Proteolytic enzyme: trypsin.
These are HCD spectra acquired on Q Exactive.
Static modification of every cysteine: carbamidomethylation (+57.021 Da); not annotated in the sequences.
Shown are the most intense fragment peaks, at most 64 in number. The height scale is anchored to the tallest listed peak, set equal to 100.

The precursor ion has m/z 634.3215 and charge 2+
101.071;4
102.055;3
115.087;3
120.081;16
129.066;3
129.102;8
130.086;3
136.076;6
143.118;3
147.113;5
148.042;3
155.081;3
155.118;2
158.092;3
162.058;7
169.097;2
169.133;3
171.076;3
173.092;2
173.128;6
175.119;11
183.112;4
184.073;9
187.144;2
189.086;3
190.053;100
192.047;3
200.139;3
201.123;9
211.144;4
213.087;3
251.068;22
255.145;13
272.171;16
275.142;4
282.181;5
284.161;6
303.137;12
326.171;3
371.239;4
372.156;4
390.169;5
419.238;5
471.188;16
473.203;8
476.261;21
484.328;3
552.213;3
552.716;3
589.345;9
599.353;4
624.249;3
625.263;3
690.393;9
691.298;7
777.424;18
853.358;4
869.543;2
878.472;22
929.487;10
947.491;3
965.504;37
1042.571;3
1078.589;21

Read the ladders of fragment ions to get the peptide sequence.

Taking the precursor at m/z 634.3215 with its charge of 2+, we get a neutral mass of 1266.628 Da.

Starting from water plus a proton (19.018), the y series reads from the C-terminus:
y1 175.119: +156.101 = R
y2 272.171: +97.052 = P
y3 419.238: +147.067 = F
y4 476.261: +57.023 = G
y5 589.345: +113.084 = L/I
y6 690.393: +101.048 = T
y7 777.424: +87.031 = S
y8 878.472: +101.048 = T
y9 965.504: +87.032 = S
y10 1078.589: +113.085 = L/I
Spacing between the final y ion and MH+: 189.05 = M(+15.99) with the terminal +42.01

b ladder, starting at 1.007 for a proton, read from the N-terminus:
b1 190.053: +189.046 = M(+15.99) with the terminal +42.01
b2 303.137: +113.084 = L/I
b3 390.169: +87.032 = S

Record: peptide [Acetyl]-M[Oxidation]ISTSTIGFPR, matched; mass 1266.628 Da, calculated. Note that the steps do not separate L from I.

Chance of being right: 99%
Ions assigned: [(175.119, "y1"), (272.171, "y2"), (419.238, "y3"), (476.261, "y4"), (589.345, "y5"), (690.393, "y6"), (777.424, "y7"), (878.472, "y8"), (965.504, "y9"), (1078.589, "y10"), (190.053, "b1"), (303.137, "b2"), (390.169, "b3"), (158.092, "y1-NH3"), (255.145, "y2-NH3"), (947.491, "y9-H2O"), (326.171, "b3-CH4SO"), (372.156, "b3-H2O"), (473.203, "b4-H2O"), (162.058, "a1"), (275.142, "a2"), (171.076, "internal ST-H2O"), (173.128, "internal IS-CO"), (183.112, "internal IS-H2O"), (189.086, "internal ST"), (201.123, "internal IS"), (120.081, "imm F")]